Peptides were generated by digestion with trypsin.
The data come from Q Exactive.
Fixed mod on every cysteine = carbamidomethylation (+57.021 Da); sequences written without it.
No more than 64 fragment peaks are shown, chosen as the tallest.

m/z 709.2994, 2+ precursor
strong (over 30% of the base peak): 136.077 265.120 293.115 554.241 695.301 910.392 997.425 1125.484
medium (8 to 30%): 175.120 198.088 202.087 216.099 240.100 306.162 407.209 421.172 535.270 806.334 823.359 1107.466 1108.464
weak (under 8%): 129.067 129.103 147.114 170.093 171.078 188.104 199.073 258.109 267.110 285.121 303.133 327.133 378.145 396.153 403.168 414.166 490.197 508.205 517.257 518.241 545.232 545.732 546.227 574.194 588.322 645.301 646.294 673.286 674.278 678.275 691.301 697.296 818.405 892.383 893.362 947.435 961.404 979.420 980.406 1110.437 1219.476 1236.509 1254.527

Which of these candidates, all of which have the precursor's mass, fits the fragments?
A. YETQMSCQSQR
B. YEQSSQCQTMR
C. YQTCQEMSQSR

B, namely YEQSSQCQTMR. The b and y ion matches total 4 for A, 13 for B and 2 for C.

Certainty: almost certain, 99%
Assigned peaks: [(136.077, "immonium Y"), (175.120, "y1"), (188.104, "int(QS-CO)"), (198.088, "int(QS-H2O)"), (216.099, "int(QS)"), (240.100, "int(EQ-H2O)"), (258.109, "int(EQ)"), (265.120, "a2"), (285.121, "int(QSS-H2O)"), (293.115, "b2"), (303.133, "int(QSS)"), (306.162, "y2"), (403.168, "b3-H2O"), (407.209, "y3"), (421.172, "b3"), (490.197, "b4-H2O"), (508.205, "b4"), (517.257, "y4-H2O"), (518.241, "y4-NH3"), (535.270, "y4"), (554.241, "y9-H2O^2"), (678.275, "y5-NH3"), (695.301, "y5"), (806.334, "y6-NH3"), (823.359, "y6"), (892.383, "y7-H2O"), (893.362, "y7-NH3"), (910.392, "y7"), (979.420, "y8-H2O"), (980.406, "y8-NH3"), (997.425, "y8"), (1107.466, "y9-H2O"), (1108.464, "y9-NH3"), (1125.484, "y9"), (1236.509, "y10-H2O"), (1254.527, "y10")]